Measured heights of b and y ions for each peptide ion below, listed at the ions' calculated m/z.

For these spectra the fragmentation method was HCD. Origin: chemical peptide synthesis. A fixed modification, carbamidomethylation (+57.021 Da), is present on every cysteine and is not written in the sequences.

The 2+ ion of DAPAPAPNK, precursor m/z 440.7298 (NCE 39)
- 358.208 | 100 y3
- 147.113 | 66 y1
- 526.298 | 65 y5
- 263.653 | 20 y5++
- 429.246 | 18 y4
- 597.336 | 15 y6
- 261.156 | 13 y2
- 284.124 | 10 b3
- 187.071 | 8 b2

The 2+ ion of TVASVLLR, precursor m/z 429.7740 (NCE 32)
- 658.425 | 100 y6
- 201.123 | 21 b2
- 587.388 | 20 y5
- 175.119 | 9 y1
- 401.287 | 5 y3
- 500.355 | 5 y4
- 757.493 | 3 y7
- 272.160 | 2 b3
- 288.203 | 2 y2

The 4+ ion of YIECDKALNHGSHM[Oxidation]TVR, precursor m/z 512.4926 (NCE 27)
- 590.939 | 100 y15+++
- 628.633 | 44 y16+++
- 547.924 | 17 y14+++
- 277.155 | 12 b2
- 619.807 | 5 y11++
- 402.195 | 5 y7++
- 741.368 | 5 y13++
- 527.746 | 4 y9++
- 470.725 | 4 y8++
- 352.166 | 4 y9+++
- 175.119 | 4 y1
- 821.383 | 3 y14++
- 584.288 | 3 y10++
- 803.383 | 3 y7
- 456.238 | 2 y12+++
- 683.854 | 2 y12++
- 375.235 | 2 y3
- 880.387 | 2 b7
- 494.581 | 1 y13+++
- 558.245 | 1 b14+++
- 651.301 | 1 b11++
- 261.639 | 1 y4++
- 763.346 | 1 b13++
- 659.329 | 1 y5
- 330.168 | 1 y5++
- 406.197 | 1 b3
- 440.697 | 1 b7++
- 522.270 | 1 y4

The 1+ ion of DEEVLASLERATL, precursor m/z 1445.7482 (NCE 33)
- 1330.721 | 100 y12
- 460.288 | 64 y4
- 473.188 | 46 b4
- 1072.636 | 41 y10
- 374.119 | 38 b3
- 1201.679 | 31 y11
- 657.309 | 23 b6
- 1142.569 | 23 b10
- 586.272 | 21 b5
- 860.484 | 14 y8
- 744.341 | 12 b7
- 789.446 | 10 y7
- 1314.654 | 10 b12
- 245.077 | 9 b2
- 589.330 | 8 y5
- 702.414 | 8 y6
- 973.568 | 7 y9
- 1213.606 | 7 b11
- 986.468 | 5 b9

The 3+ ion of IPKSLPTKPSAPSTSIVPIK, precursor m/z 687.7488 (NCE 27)
- 357.250 | 100 y3
- 598.848 | 76 y12++
- 761.946 | 72 y15++
- 941.567 | 60 y9
- 862.004 | 50 y17++
- 471.287 | 47 y9++
- 539.355 | 40 b5
- 560.840 | 39 b11++
- 211.144 | 35 b2
- 926.051 | 34 y18++
- 1196.688 | 32 y12
- 339.239 | 29 b3
- 865.551 | 26 b8
- 426.271 | 25 b4
- 852.998 | 25 b17++
- 147.113 | 24 y1
- 974.578 | 19 y19++
- 818.488 | 15 y16++
- 746.922 | 14 b15++
- 433.279 | 14 b8++
- 803.464 | 13 b16++
- 844.514 | 11 y8
- 737.456 | 10 b7
- 1120.672 | 9 b11
- 662.895 | 9 y13++
- 456.318 | 9 y4
- 1012.604 | 8 y10
- 656.434 | 8 y6
- 1099.636 | 8 y11
- 757.482 | 6 y7
- 506.806 | 6 y10++
- 481.805 | 5 b9++
- 260.197 | 5 y2
- 525.321 | 4 b10++
- 609.366 | 3 b12++
- 703.406 | 3 b14++
- 569.402 | 3 y5
- 958.067 | 3 b19++
- 652.882 | 3 b13++
- 901.525 | 2 b18++
- 713.419 | 2 y14++
- 636.408 | 2 b6

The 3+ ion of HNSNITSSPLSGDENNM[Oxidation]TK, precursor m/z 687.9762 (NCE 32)
- 1011.405 | 100 y9
- 566.268 | 86 b5
- 334.162 | 68 b6++
- 924.373 | 65 y8
- 841.380 | 63 b8
- 611.274 | 48 y11++
- 453.184 | 41 b4
- 805.372 | 29 y15++
- 1221.542 | 25 y11
- 1124.489 | 24 y10
- 667.316 | 23 b6
- 623.282 | 22 y5
- 752.324 | 21 y6
- 754.348 | 19 b7
- 252.109 | 19 b2
- 867.351 | 18 y7
- 1051.517 | 13 b10
- 395.196 | 11 y3
- 509.239 | 11 y4
- 147.113 | 10 y1
- 248.160 | 10 y2
- 283.638 | 9 b5++
- 654.790 | 5 y12++
- 339.141 | 5 b3
- 469.720 | 3 b9++
- 1395.606 | 3 y13
- 862.394 | 3 y16++
- 227.096 | 3 b4++
- 506.206 | 3 y9++
- 655.802 | 2 b13++
- 720.323 | 2 b14++
- 938.433 | 2 b9
- 562.748 | 2 y10++
- 462.690 | 2 y8++

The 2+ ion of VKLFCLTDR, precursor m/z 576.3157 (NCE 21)
- 924.461 | 100 y7
- 228.171 | 43 b2
- 811.377 | 42 y6
- 526.781 | 26 y8++
- 664.308 | 17 y5
- 341.255 | 13 b3
- 175.119 | 12 y1
- 977.512 | 12 b8
- 488.323 | 6 b4
- 504.278 | 5 y4
- 391.194 | 4 y3
- 290.146 | 2 y2
- 761.438 | 1 b6
- 648.354 | 1 b5

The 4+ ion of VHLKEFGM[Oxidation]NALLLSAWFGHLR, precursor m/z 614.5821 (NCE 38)
- 629.352 | 100 y5
- 482.283 | 82 y4
- 175.119 | 59 y1
- 572.284 | 57 b10++
- 237.135 | 46 b2
- 973.500 | 45 y8
- 815.431 | 40 y6
- 886.468 | 26 y7
- 628.826 | 25 b11++
- 685.368 | 23 b12++
- 1086.584 | 17 y9
- 438.256 | 17 y11+++
- 536.766 | 15 b9++
- 487.254 | 14 y8++
- 408.219 | 13 y6++
- 350.219 | 13 b3
- 288.203 | 11 y2
- 315.180 | 11 y5++
- 754.425 | 10 b6
- 425.262 | 9 y3
- 241.645 | 8 y4++

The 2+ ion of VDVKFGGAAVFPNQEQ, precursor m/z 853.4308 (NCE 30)
- 615.273 | 100 y5
- 762.342 | 56 y6
- 1091.588 | 32 b11
- 944.520 | 32 b10
- 147.076 | 21 y1
- 845.452 | 19 b9
- 589.334 | 13 b5
- 404.178 | 12 y3
- 774.414 | 9 b8
- 276.119 | 8 y2
- 518.221 | 6 y4
- 646.356 | 5 b6
- 215.103 | 5 b2
- 442.266 | 5 b4
- 314.171 | 5 b3
- 1302.684 | 3 b13
- 703.377 | 3 b7
- 715.875 | 3 b14++
- 1430.743 | 2 b14
- 1392.691 | 1 y13
- 1559.785 | 1 b15
- 423.229 | 1 b9++
- 861.410 | 1 y7
- 780.396 | 1 b15++
- 472.764 | 1 b10++
- 932.447 | 1 y8
- 1264.596 | 1 y12

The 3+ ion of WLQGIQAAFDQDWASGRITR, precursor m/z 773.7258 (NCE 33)
- 946.474 | 100 y17++
- 1010.503 | 68 y18++
- 861.421 | 62 y15++
- 595.307 | 62 y10++
- 797.392 | 52 y14++
- 761.873 | 41 y13++
- 473.764 | 39 y8++
- 300.171 | 33 b2
- 726.355 | 23 y12++
- 917.963 | 20 y16++
- 1067.045 | 17 y19++
- 175.119 | 17 y1
- 652.821 | 12 y11++
- 273.180 | 10 y4++
- 485.251 | 9 b4
- 428.229 | 9 b3
- 1189.607 | 6 y10
- 389.251 | 4 y3
- 598.335 | 3 b5
- 276.167 | 3 y2
- 531.278 | 2 y9++
- 760.442 | 2 y7
- 1304.634 | 2 y11

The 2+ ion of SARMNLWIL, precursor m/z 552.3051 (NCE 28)
- 859.424 | 100 b7
- 673.345 | 57 b6
- 245.186 | 25 y2
- 430.216 | 24 b7++
- 972.508 | 15 b8
- 132.102 | 11 y1
- 560.261 | 7 b5
- 486.758 | 6 b8++
- 337.176 | 3 b6++
- 315.178 | 1 b3
- 431.265 | 1 y3
- 446.218 | 1 b4
- 280.634 | 1 b5++

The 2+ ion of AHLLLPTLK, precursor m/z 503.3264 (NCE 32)
- 209.103 | 100 b2
- 458.297 | 60 y4
- 797.549 | 46 y7
- 322.187 | 34 b3
- 684.465 | 27 y6
- 467.808 | 26 y8++
- 548.355 | 18 b5
- 571.381 | 15 y5
- 435.271 | 15 b4
- 147.113 | 14 y1
- 260.197 | 10 y2
- 361.245 | 3 y3
- 746.456 | 3 b7
- 859.540 | 1 b8
- 373.732 | 1 b7++
- 645.408 | 1 b6
- 934.608 | 1 y8

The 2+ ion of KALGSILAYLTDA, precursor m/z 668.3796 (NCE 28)
- 917.545 | 100 b9
- 1030.630 | 77 b10
- 306.130 | 71 y3
- 754.482 | 69 b8
- 205.082 | 59 y2
- 566.342 | 30 b11++
- 1131.677 | 27 b11
- 683.445 | 25 b7
- 459.276 | 24 b9++
- 419.214 | 21 y4
- 570.361 | 17 b6
- 515.818 | 16 b10++
- 582.277 | 14 y5
- 623.856 | 8 b12++
- 377.745 | 7 b8++
- 313.223 | 6 b3
- 766.398 | 4 y7
- 653.314 | 3 y6
- 457.277 | 3 b5
- 200.139 | 3 b2
- 370.245 | 2 b4
- 1246.704 | 2 b12